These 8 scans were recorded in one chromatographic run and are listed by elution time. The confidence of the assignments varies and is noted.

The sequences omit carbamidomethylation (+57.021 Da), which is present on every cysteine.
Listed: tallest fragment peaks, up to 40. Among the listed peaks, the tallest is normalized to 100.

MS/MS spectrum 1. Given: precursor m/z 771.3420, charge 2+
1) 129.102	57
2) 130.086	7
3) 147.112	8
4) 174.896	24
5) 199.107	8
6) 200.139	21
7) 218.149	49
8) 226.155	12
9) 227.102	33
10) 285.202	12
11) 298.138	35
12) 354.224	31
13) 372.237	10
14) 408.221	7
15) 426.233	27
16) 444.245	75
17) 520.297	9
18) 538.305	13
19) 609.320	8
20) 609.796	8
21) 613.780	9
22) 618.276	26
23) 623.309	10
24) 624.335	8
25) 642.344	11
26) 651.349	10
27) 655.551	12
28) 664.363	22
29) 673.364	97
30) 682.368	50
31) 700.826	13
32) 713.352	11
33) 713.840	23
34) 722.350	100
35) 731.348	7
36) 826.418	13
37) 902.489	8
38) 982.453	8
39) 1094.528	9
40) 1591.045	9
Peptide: KRS[Phospho]PS[Phospho]PSPTPEAK
ID confidence: 65%
Alternatives: KRS[Phospho]PSPS[Phospho]PTPEAK (prob. 20%); KRSPS[Phospho]PS[Phospho]PTPEAK (prob. 10%)
Protein: SWI/SNF complex subunit SMARCC2 (SMARCC2, Q8TAQ2)
What each peak is, assuming the first: {"722.350": "prec-H3PO4^2", "444.245": "y4", "129.102": "y1-H2O", "218.149": "y2", "298.138": "internal PEA", "227.102": "internal PE", "354.224": "b3-H3PO4", "426.233": "y4-H2O", "618.276": "b5-H3PO4", "200.139": "y2-H2O", "285.202": "b2", "642.344": "y6", "613.780": "b11-H3PO4^2", "199.107": "internal PT", "624.335": "y6-H2O", "147.112": "y1", "130.086": "y1-NH3"}

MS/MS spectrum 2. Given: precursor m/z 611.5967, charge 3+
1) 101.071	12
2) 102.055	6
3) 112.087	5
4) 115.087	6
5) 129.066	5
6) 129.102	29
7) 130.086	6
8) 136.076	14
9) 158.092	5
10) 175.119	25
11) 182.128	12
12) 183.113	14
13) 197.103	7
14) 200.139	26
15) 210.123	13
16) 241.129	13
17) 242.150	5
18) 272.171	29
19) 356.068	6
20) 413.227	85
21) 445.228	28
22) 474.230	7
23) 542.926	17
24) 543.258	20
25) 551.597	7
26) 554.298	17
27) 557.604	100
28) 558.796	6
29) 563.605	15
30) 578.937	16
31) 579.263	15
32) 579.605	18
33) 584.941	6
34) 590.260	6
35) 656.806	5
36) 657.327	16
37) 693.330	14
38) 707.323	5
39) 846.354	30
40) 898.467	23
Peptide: TRTDS[Phospho]TSDGRPAWM[Oxidation]R
ID confidence: 50%
Alternatives: TRTDSTS[Phospho]DGRPAWM[Oxidation]R (prob. 25%); TRTDST[Phospho]SDGRPAWM[Oxidation]R (prob. 10%)
Protein: Cytoplasmic dynein 1 heavy chain 1 (DYNC1H1, Q14204)
What each peak is, assuming the first: {"413.227": "y7-CH4SO^2", "846.354": "b8-H3PO4", "445.228": "y7^2", "175.119": "y1", "543.258": "b5-H3PO4", "578.937": "prec-H3PO4^3", "579.263": "y4", "241.129": "b2-NH3", "474.230": "b4", "590.260": "prec-CH4SO^3", "158.092": "y1-NH3", "112.087": "imm R-NH3", "707.323": "b13-H3PO4^2"}

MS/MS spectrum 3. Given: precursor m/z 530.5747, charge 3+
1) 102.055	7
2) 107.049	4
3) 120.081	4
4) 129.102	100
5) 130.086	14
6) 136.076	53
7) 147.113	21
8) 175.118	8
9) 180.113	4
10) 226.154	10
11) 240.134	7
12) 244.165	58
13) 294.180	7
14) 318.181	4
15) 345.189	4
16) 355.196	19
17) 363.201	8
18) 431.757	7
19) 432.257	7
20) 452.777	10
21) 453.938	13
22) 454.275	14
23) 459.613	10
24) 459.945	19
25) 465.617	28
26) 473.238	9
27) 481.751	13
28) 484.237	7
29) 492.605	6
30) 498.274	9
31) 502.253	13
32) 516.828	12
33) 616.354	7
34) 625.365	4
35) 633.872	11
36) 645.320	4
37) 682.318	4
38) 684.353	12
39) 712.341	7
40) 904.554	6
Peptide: KKDEGSYS[Phospho]LEEPK
ID confidence: 90%
Alternatives: -
Mods: phosphorylation on S8
Elemental formula: C65H105N16O28P
Mass error: +0.1 ppm
Protein: Syndecan-1 (SDC1, P18827)
What each peak is: {"129.102": "b2^2", "244.165": "y2", "136.076": "imm Y", "147.113": "y1", "355.196": "b3-NH3", "130.086": "y1-NH3", "502.253": "y4", "684.353": "y6-H3PO4", "226.154": "y2-H2O", "484.237": "b4-NH3", "102.055": "imm E", "645.320": "b6", "682.318": "y12-H3PO4^2"}

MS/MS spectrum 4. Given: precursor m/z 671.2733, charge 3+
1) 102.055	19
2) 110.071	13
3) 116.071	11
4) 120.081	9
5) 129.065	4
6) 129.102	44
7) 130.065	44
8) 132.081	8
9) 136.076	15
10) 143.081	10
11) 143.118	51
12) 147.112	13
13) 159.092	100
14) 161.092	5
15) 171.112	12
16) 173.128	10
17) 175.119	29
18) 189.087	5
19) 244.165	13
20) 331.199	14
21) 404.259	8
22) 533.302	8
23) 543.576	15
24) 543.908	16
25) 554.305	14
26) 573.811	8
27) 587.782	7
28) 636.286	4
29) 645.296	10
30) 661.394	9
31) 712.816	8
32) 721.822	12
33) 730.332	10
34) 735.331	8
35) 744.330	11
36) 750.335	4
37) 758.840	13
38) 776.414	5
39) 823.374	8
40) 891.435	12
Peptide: GLWS[Phospho]TDS[Phospho]AEEDKETKR
ID confidence: 65%
Alternatives: GLWST[Phospho]DS[Phospho]AEEDKETKR (prob. 30%)
Protein: M-phase phosphoprotein 8 (MPHOSPH8, Q99549)
What each peak is, assuming the first: {"159.092": "imm W", "143.118": "a2", "175.119": "y1", "102.055": "imm E", "331.199": "y5^2", "171.112": "b2", "645.296": "y11-H3PO4^2", "661.394": "y5", "533.302": "y4", "404.259": "y3", "587.782": "y10-H3PO4^2", "776.414": "y6"}

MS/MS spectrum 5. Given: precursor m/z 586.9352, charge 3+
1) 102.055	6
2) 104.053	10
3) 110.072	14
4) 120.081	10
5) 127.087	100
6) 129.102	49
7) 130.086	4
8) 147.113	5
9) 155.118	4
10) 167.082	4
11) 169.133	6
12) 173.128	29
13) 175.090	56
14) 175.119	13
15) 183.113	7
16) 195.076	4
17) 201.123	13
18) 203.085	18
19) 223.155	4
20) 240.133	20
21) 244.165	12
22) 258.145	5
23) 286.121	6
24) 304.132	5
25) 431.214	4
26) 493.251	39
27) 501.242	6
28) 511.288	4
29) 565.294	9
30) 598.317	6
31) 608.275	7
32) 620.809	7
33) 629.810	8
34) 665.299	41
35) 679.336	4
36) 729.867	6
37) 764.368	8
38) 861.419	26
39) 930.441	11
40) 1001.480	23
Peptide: AMTVEKAS[Phospho]PVGDGNFR
ID confidence: 99%
Alternatives: -
Mods: phosphorylation on S8
Elemental formula: C71H116N21O27PS
Mass error: +1.7 ppm
Protein: C2 domain-containing protein 5 (C2CD5, Q86YS7)
What each peak is: {"175.090": "a2", "665.299": "y6", "493.251": "y4", "173.128": "internal TV-CO", "861.419": "y8", "1001.480": "y10-H3PO4", "240.133": "internal EK-H2O", "203.085": "b2", "175.119": "y1", "201.123": "internal TV", "930.441": "y9-H3PO4", "120.081": "imm F", "104.053": "imm M", "565.294": "y11-H3PO4^2", "629.810": "y12-H3PO4^2", "764.368": "y7", "183.113": "internal TV-H2O", "608.275": "y5", "729.867": "y14-H3PO4^2", "286.121": "b3-H2O", "102.055": "imm E", "501.242": "y10-H3PO4^2", "258.145": "internal EK", "304.132": "b3", "431.214": "y8^2"}

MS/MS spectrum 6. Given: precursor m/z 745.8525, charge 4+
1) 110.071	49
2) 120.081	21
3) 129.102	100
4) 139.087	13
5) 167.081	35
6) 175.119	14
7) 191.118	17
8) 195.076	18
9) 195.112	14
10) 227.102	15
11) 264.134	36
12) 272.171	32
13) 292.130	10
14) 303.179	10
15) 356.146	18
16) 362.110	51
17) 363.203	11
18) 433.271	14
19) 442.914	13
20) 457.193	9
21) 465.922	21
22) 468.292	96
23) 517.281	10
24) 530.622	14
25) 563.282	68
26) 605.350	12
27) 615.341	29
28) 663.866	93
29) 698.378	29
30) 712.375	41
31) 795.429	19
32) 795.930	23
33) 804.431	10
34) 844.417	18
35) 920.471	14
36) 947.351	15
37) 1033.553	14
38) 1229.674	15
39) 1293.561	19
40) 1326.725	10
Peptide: AFKPEETSSNSDPPS[Phospho]PPVLNNSHPVPR
ID confidence: 90%
Alternatives: -
Mods: phosphorylation on S15
Elemental formula: C126H195N36O46P
Mass error: +1.5 ppm
Protein: Zinc finger C3H1 domain-containing protein (ZFC3H1, O60293)
What each peak is: {"468.292": "y4", "663.866": "y12^2", "563.282": "y15^3", "362.110": "internal PPS[Phospho]", "110.071": "imm H", "272.171": "y2", "615.341": "y11^2", "698.378": "y13-H3PO4^2", "795.930": "y15-H3PO4^2+i", "120.081": "imm F", "1293.561": "b12", "795.429": "y15-H3PO4^2", "356.146": "internal PEE", "844.417": "y15^2", "191.118": "a2", "1229.674": "y11", "227.102": "internal PE", "175.119": "y1", "1033.553": "y9", "920.471": "y8", "195.112": "internal PP", "442.914": "y12^3", "605.350": "y5", "1326.725": "y12", "517.281": "y9^2", "303.179": "y5^2", "457.193": "internal PEET"}

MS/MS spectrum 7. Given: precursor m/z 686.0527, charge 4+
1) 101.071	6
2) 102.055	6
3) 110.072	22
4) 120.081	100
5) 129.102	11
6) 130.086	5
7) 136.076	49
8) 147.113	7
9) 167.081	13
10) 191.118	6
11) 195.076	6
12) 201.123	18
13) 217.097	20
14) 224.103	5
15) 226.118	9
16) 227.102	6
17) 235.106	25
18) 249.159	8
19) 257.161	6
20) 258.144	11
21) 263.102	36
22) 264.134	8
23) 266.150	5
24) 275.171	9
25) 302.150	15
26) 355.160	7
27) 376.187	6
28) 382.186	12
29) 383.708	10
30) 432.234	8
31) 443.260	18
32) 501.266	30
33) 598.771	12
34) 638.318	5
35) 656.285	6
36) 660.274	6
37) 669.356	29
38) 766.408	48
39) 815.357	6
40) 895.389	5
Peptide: FDIYDPFHPTDEAYS[Phospho]PPPAPEQK
ID confidence: 60%
Alternatives: FDIYDPFHPTDEAY[Phospho]SPPPAPEQK (prob. 15%); FDIYDPFHPT[Phospho]DEAYSPPPAPEQK (prob. 5%); FDIY[Phospho]DPFHPTDEAYSPPPAPEQK (prob. 5%)
Protein: Splicing factor, arginine/serine-rich 19 (SCAF1, Q9H7N4)
What each peak is, assuming the first: {"120.081": "imm F", "136.076": "imm Y", "766.408": "y7", "263.102": "b2", "501.266": "y4", "669.356": "y6", "235.106": "a2", "110.072": "imm H", "382.186": "internal PFH", "129.102": "y1-H2O", "258.144": "y2-NH3", "383.708": "y7^2", "275.171": "y2", "432.234": "y8^2", "355.160": "internal PEQ", "147.113": "y1", "102.055": "imm E", "227.102": "internal PE", "101.071": "imm Q", "376.187": "b3", "257.161": "y2-H2O", "266.150": "internal PPA", "130.086": "y1-NH3"}

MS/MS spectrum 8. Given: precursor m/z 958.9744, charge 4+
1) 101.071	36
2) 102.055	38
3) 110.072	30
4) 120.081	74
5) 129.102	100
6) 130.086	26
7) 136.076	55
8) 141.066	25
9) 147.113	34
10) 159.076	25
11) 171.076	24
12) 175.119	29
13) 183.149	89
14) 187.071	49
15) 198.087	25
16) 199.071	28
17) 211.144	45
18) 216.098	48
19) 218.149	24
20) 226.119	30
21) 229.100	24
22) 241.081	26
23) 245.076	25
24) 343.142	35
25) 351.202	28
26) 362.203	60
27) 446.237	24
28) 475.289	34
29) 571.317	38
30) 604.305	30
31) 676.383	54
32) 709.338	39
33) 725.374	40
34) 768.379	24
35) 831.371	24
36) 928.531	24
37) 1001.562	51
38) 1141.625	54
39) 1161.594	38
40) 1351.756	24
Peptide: ADTSSQGALVFLSKDYEIESQNPLAS[Phospho]PTNTLLGSAK
ID confidence: 90%
Alternatives: -
Mods: phosphorylation on S26
Elemental formula: C163H263N42O62P
Mass error: +6.0 ppm
Protein: FMR1-interacting protein NUFIP2 (NUFIP2, Q7Z417)
What each peak is: {"129.102": "y1-H2O", "183.149": "internal PL-CO", "120.081": "imm F", "362.203": "y4", "136.076": "imm Y", "676.383": "y14-H3PO4^2", "1141.625": "y12-H3PO4", "1001.562": "y10", "187.071": "b2", "216.098": "internal SQ", "211.144": "internal PL", "725.374": "y14^2", "102.055": "imm E", "571.317": "y12-H3PO4^2", "101.071": "imm Q", "147.113": "y1", "475.289": "y5", "130.086": "y1-NH3", "159.076": "a2", "198.087": "internal SQ-H2O", "218.149": "y2", "1351.756": "y14-H3PO4"}

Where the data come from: Organism: Homo sapiens. Recorded for this sample: health: multiple myeloma; strain: AMO-1; extract: phosphopeptide enrichment (Fe3+-IMAC). Proteins were digested with trypsin. Mass spectrometer Q Exactive Plus, fragmentation HCD.